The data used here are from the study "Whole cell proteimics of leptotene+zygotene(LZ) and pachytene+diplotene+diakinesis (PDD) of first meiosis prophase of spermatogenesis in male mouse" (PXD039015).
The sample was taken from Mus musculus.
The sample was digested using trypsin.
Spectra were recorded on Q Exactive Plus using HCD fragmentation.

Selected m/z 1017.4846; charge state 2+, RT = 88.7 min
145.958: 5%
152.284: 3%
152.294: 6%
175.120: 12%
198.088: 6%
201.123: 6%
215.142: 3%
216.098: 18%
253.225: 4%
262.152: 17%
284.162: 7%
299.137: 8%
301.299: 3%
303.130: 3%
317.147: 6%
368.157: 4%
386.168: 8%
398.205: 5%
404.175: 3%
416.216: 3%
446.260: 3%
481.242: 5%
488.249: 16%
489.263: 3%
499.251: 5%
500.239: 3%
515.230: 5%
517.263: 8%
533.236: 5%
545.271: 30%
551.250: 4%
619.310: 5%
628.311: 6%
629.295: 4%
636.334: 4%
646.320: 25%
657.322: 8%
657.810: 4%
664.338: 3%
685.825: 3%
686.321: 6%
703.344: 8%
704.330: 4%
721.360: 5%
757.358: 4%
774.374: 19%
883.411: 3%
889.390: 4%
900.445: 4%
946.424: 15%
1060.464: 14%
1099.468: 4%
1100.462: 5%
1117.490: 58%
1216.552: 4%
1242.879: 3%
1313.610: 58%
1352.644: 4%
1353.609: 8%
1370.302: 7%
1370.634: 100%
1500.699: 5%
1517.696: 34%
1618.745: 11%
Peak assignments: y1 = 175.120; internal TN-H2O = 198.088; b2 = 201.123; internal TN = 216.098; y2 = 262.152; b3-H2O = 284.162; internal TNT-H2O = 299.137; internal STN = 303.130; internal TNT = 317.147; b4-H2O = 398.205; b4 = 416.216; y4 = 488.249; b5-H2O = 499.251; b5-NH3 = 500.239; b5 = 517.263; y5 = 545.271; y6-H2O = 628.311; y6-NH3 = 629.295; a6 = 636.334; y6 = 646.320; b6 = 664.338; y14 2+ = 685.825; b7-H2O = 703.344; b7-NH3 = 704.330; b7 = 721.360; y7-NH3 = 757.358; y7 = 774.374; y8 = 889.390; b9-NH3 = 900.445; y9 = 946.424; y10 = 1060.464; y11-H2O = 1099.468; y11-NH3 = 1100.462; y11 = 1117.490; y12 = 1216.552; y13 = 1313.610; y14-H2O = 1352.644; y14-NH3 = 1353.609; y14 = 1370.634; y15-NH3 = 1500.699; y15 = 1517.696; y16 = 1618.745
Proposed peptide: LSTNTFGPVGNGDQTGPESR - high
Formula: C84H132N26O33 | Precursor mass error: +4.7 ppm | Cleavages seen: 16 of 19 | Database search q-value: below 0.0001 | Source protein: SOSS complex subunit B2 (Nabp1, Q8BGW5) | Organism: Mus musculus | Neutral mass: 2032.955 Da | Residues whose order the peaks leave open: L1-S2, T3-N4, P17-E18